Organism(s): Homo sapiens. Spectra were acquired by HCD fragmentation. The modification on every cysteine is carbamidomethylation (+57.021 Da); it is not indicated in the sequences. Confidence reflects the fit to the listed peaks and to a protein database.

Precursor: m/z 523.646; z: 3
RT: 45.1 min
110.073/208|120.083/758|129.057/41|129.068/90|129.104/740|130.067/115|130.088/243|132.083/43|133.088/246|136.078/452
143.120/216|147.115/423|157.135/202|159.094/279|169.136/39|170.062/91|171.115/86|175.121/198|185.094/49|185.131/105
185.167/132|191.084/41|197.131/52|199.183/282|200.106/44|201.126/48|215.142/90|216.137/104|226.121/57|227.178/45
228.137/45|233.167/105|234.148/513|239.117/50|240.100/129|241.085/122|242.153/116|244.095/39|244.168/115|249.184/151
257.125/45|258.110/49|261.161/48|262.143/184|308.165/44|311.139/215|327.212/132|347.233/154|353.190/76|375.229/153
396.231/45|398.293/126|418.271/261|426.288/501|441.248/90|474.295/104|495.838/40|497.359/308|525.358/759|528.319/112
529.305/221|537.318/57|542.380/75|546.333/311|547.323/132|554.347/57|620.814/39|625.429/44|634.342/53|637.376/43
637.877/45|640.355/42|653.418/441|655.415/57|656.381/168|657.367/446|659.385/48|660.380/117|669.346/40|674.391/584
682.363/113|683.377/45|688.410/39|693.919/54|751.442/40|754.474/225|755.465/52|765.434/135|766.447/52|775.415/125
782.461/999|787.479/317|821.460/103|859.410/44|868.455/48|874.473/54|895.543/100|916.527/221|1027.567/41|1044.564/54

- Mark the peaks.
    147.115 y(1)
  234.148 y(2)
  347.233 y(3)
  418.271 y(4)
  546.333 y(5)
  674.391 y(6)
  787.479 y(7)
  916.527 y(8)
  426.288 b(4)
  525.358 b(5)
  653.418 b(6)
  782.461 b(7)
  895.543 b(8)
  129.104 y(1)-H2O
  130.088 y(1)-NH3
  216.137 y(2)-H2O
  201.126 y(4)-NH3++
  528.319 y(5)-H2O
  529.305 y(5)-NH3
  656.381 y(6)-H2O
  657.367 y(6)-NH3
  765.434 b(7)-NH3
  398.293 a(4)
  497.359 a(5)
  157.135 internal-AI-CO
  185.131 internal-AI
  200.106 internal-QA
  228.137 internal-VQ
  240.100 internal-QE-H2O
  242.153 internal-LQ
  257.125 internal-QQ
  258.110 internal-QE
  441.248 internal-LQQA

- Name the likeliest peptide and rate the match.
  LRGVVQELQQAISK
Conf.: very high
Close rivals: n/a